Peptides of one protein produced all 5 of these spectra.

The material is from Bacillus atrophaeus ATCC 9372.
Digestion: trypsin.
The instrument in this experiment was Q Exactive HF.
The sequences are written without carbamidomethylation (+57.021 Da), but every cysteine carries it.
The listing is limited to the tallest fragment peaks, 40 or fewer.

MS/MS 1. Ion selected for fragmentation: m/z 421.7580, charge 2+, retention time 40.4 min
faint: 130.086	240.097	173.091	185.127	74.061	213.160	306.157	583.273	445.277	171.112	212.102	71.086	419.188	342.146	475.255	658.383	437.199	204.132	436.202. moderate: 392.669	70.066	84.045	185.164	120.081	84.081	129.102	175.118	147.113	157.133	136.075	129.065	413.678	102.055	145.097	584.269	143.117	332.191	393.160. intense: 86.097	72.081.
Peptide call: LANVIAGGK
Confidence: firm
Identified fragments: 147.113 is y1, 204.132 is y2, 332.191 is y4, 445.277 is y5, 658.383 is y7, 185.127 is b2, 129.102 is y1-H2O, 130.086 is y1-NH3, 157.133 is a2, 72.081 is immonium V, 84.081 is immonium K-NH3, 86.097 is immonium L/I

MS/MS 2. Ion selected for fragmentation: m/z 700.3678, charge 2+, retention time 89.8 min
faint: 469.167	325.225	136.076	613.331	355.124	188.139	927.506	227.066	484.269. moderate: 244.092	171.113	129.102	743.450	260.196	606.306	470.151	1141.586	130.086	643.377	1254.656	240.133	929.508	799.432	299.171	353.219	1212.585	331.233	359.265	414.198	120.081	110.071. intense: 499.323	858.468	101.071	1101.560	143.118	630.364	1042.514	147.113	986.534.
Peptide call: GLQDGADIMPAAIK
Confidence: firm
Identified fragments: 147.113 is y1, 260.196 is y2, 331.233 is y3, 499.323 is y5, 630.364 is y6, 743.450 is y7, 858.468 is y8, 929.508 is y9, 986.534 is y10, 1101.560 is y11, 171.113 is b2, 299.171 is b3, 414.198 is b4, 129.102 is y1-H2O, 130.086 is y1-NH3, 613.331 is y6-NH3, 1212.585 is y12-NH3, 606.306 is y12-H2O++, 143.118 is a2, 240.133 is PAA internal, 244.092 is QD internal, 353.219 is PAAI internal, 101.071 is immonium Q
Another precursor seems to contribute: DRLVESVQDVLK (2+), giving 359.265 is y3, 799.432 is b7, 1042.514 is b9, 1141.586 is b10

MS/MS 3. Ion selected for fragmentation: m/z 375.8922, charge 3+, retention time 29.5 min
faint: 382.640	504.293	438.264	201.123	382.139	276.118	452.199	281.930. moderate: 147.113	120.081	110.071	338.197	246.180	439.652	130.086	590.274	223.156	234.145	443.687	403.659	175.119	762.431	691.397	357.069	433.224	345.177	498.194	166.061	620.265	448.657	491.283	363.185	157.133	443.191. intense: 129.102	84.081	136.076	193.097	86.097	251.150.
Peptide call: LHLASLKESK
Confidence: firm
Identified fragments: 147.113 is y1, 234.145 is y2, 363.185 is y3, 491.283 is y4, 691.397 is y6, 762.431 is y7, 438.264 is y8++, 338.197 is y9+++, 251.150 is b2, 129.102 is y1-H2O, 130.086 is y1-NH3, 345.177 is y3-H2O, 504.293 is b5-H2O, 223.156 is a2, 84.081 is immonium K-NH3, 86.097 is immonium L/I, 110.071 is immonium H

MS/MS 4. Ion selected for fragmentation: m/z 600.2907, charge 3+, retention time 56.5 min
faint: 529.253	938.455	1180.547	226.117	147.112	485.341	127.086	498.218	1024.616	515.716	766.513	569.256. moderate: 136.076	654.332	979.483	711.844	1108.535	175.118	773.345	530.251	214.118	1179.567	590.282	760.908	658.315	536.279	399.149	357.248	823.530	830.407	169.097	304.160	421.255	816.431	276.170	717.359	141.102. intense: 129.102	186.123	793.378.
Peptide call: NVYDKAEGEEKDVFR
Confidence: firm
Identified fragments: 175.118 is y1, 421.255 is y3, 536.279 is y4, 979.483 is y8, 1108.535 is y9, 1179.567 is y10, 590.282 is y10++, 654.332 is y11++, 711.844 is y12++, 793.378 is y13++, 529.253 is y13+++, 214.118 is b2, 186.123 is a2, 136.076 is immonium Y

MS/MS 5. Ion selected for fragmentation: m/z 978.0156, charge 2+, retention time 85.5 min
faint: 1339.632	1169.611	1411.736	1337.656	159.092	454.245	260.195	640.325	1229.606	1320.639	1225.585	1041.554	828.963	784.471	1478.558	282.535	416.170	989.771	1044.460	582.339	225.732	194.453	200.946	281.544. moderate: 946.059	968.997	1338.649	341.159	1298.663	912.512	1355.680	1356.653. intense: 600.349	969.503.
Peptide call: QSAEKLEQEGAAIPGWIK
Confidence: firm
Identified fragments: 260.195 is y2, 600.349 is y5, 784.471 is y7, 912.512 is y9, 1041.554 is y10, 1169.611 is y11, 1298.663 is y12, 1411.736 is y13, 416.170 is b4, 1355.680 is b13, 640.325 is b6-NH3, 1225.585 is b12-NH3, 1337.656 is b13-H2O, 1338.649 is b13-NH3, 968.997 is p-H2O++, 969.503 is p-NH3++, 341.159 is PGW internal, 159.092 is immonium W

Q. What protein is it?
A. Enoyl-CoA hydratase/3-hydroxyacyl-CoA dehydrogenase (BATR1942_14340, A0ABM5M0Z0).

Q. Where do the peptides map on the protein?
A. NVYDKAEGEEKDVFR (268-282), QSAEKLEQEGAAIPGWIK (410-427), LHLASLKESK (463-472), GLQDGADIMPAAIK (631-644), LANVIAGGK (739-747).

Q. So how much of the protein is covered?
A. Sequence coverage is 8% (66 of 792 residues).